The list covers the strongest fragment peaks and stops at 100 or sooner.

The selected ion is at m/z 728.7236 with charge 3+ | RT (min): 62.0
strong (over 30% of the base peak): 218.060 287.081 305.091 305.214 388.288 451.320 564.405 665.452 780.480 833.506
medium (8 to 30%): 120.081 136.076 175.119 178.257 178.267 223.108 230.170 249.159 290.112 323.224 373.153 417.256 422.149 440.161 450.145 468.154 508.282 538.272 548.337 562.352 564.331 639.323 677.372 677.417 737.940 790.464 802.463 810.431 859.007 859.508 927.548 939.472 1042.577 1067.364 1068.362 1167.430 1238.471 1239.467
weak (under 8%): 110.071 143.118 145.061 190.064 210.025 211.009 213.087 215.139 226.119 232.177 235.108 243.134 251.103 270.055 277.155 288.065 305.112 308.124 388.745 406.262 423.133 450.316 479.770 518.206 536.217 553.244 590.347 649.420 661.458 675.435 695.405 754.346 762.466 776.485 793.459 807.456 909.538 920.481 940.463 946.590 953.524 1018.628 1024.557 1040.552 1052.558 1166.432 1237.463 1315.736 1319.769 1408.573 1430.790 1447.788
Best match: C[Carbamidomethyl]GSYLEK[TMTpro]DFDTLK[TMTpro] [very strong]
Modifications: carbamidomethylation on C1, a TMTpro tag on K7 and a TMTpro tag on K13 | Formula: C85[13C]14H156N18[15N]4O30S | Mass error: +2.8 ppm | Explained intensity: 58% | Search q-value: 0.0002 | Order taken from the database: C1-G2
Peak annotations:
| m/z | ion |
|---|---|
| 451.320 | y1 |
| 564.405 | y2 |
| 665.452 | y3 |
| 780.480 | y4 |
| 927.548 | y5 |
| 1042.577 | y6 |
| 737.940 | y7 2+ |
| 802.463 | y8 2+ |
| 859.007 | y9 2+ |
| 218.060 | b2 |
| 305.091 | b3 |
| 468.154 | b4 |
| 762.466 | y4-H2O |
| 909.538 | y5-H2O |
| 1024.557 | y6-H2O |
| 793.459 | y8-H2O 2+ |
| 287.081 | b3-H2O |
| 450.145 | b4-H2O |
| 190.064 | a2 |
| 440.161 | a4 |
| 145.061 | internal GS |
| 215.139 | internal TL |
| 223.108 | internal SY-CO |
| 243.134 | internal LE |
| 249.159 | internal YL-CO |
| 251.103 | internal SY |
| 277.155 | internal YL |
| 290.112 | internal GSY-H2O |
| 308.124 | internal GSY |
| 548.337 | internal K[TMTpro]D |
| 562.352 | internal EK[TMTpro] |
| 675.435 | internal LEK[TMTpro] |
| 695.405 | internal K[TMTpro]DF |
| 790.464 | internal LEK[TMTpro]D |
| 810.431 | internal K[TMTpro]DFD |
| 120.081 | immonium F |
| 136.076 | immonium Y |
| 305.214 | whole tag |
| 859.508 | y9 2+ iso1 |

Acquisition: In terms of species, the sample is from Mus musculus. Sample conditions: material: heart. Digested with trypsin. Setup: Orbitrap Fusion Lumos, HCD.